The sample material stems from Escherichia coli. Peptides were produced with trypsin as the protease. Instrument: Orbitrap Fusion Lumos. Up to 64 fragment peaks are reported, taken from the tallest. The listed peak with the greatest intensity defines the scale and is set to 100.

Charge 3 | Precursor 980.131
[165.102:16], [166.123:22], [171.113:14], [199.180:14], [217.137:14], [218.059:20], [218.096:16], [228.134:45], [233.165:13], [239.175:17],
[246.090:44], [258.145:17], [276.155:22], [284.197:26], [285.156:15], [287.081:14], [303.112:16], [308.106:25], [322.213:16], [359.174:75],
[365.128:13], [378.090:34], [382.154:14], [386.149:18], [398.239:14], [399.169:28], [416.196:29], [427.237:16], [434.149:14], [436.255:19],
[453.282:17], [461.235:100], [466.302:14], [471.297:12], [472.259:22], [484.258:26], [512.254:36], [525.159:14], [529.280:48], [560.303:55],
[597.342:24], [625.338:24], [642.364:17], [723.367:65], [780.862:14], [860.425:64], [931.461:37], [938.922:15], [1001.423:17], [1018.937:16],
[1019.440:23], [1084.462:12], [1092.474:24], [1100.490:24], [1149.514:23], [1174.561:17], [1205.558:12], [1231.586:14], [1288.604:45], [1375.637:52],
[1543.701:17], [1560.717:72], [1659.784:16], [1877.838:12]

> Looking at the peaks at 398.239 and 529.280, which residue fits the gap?
The match is methionine (M): gap 131.041, residue mass 131.040.

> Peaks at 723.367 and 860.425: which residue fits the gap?
The residue matching the gap of 137.058 is histidine (H), residue mass 137.059.

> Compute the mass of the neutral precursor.
2937.371 Da, found by subtracting 1.00728 from the m/z and multiplying the difference by 3.

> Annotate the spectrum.
461.235 → y(4)
359.174 → internal INM
1560.717 → y(15)
723.367 → y(6)
860.425 → y(7)
560.303 → y(5)
1375.637 → y(13)
529.280 → b(5)
228.134 → internal IN
1288.604 → y(12)
246.090 → internal NM
931.461 → y(8)
512.254 → b(5)-NH3
378.090 → internal C[Carbamidomethyl]GC[Carbamidomethyl]
284.197 → b(3)
308.106 → internal FC[Carbamidomethyl]
1092.474 → y(20)²⁺
625.338 → b(6)-NH3
1019.440 → y(19)²⁺ iso1
276.155 → y(2)
472.259 → internal LINM
218.059 → internal C[Carbamidomethyl]G
258.145 → y(2)-H2O
642.364 → b(6)
1174.561 → y(10)
1543.701 → y(15)-NH3
1659.784 → y(16)
218.096 → internal NM-CO
1018.937 → y(19)²⁺
938.922 → y(18)²⁺
285.156 → internal VGQ
171.113 → b(2)
1231.586 → y(11)
398.239 → b(4)
525.159 → internal FC[Carbamidomethyl]GC[Carbamidomethyl]
780.862 → y(15)²⁺
365.128 → internal FC[Carbamidomethyl]G
1205.558 → y(22)²⁺

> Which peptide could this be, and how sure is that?
* GLINMLIFC[Carbamidomethyl]GC[Carbamidomethyl]VGQSGGGWAHYVGQEK [confident, 99%]

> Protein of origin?
Respiratory nitrate reductase 1 alpha chain (narG, P09152), residues 557 to 583.

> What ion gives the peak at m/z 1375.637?
The identity of the m/z 1375.637 peak is y(13): the last 13 residues (SGGGWAHYVGQEK), charge 1+.

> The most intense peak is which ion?
m/z 461.235 is due to y(4), that is, the last 4 residues (GQEK), charge 1+.